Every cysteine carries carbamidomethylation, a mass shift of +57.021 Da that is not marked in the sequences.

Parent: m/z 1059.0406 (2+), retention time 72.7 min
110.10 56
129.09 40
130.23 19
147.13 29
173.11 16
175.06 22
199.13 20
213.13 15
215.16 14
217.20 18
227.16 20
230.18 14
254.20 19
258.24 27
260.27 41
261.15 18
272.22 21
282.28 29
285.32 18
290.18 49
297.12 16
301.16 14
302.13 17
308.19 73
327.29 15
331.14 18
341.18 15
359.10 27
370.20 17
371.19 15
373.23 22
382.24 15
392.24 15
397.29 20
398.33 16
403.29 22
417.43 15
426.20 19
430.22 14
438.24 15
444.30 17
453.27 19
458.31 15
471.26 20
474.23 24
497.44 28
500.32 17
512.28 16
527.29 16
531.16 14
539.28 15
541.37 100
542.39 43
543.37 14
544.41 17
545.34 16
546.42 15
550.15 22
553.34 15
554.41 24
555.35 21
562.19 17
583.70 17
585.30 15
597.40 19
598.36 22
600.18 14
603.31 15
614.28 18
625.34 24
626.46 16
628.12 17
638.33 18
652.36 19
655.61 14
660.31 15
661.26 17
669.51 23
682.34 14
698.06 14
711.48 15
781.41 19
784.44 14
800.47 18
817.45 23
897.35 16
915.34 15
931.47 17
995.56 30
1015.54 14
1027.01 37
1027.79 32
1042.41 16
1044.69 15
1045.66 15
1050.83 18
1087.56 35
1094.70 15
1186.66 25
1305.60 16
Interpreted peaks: 147.13 = y1+; 260.27 = y2+; 373.23 = y3+; 444.30 = y4+; 541.37 = y5+; 669.51 = y6+; 1044.69 = y9+; 1015.54 = y20++; 258.24 = b3+; 359.10 = b4+; 474.23 = b5+; 660.31 = b7+; 129.09 = y1-H2O+; 341.18 = b4-H2O+; 527.29 = b6-H2O+; 800.47 = b9-H2O+; 230.18 = a3+; 331.14 = a4+; 542.39 = y5+ isotope
Assignment: SGITDADSAAALM[+15.9949]VEQPAIIK, probability 0.99
PTMs: oxidation on M13
Elemental formula: C90H153N23O33S
Error: -2.6 ppm
Matched intensity: 24%
Cleavages seen: 12 of 20
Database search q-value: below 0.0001
Precursor neutral mass: 2116.067 Da
Order taken from the database: G2-I3, A6-D7, S8-L12, M13-E15

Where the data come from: Cells pelleted, boiled in SDS buffer, separated on 12% SDS-PAGE, each lane cut into six slices, reduced (TCEP), alkylated (iodoacetamide), trypsin digested in gel; HPLC-ESI-MS/MS on Orbitrap Fusion Lumos. Digestion: trypsin. Acquisition instrument: Orbitrap Fusion Lumos. Low-resolution MS/MS; allow 0.5 m/z on fragment masses.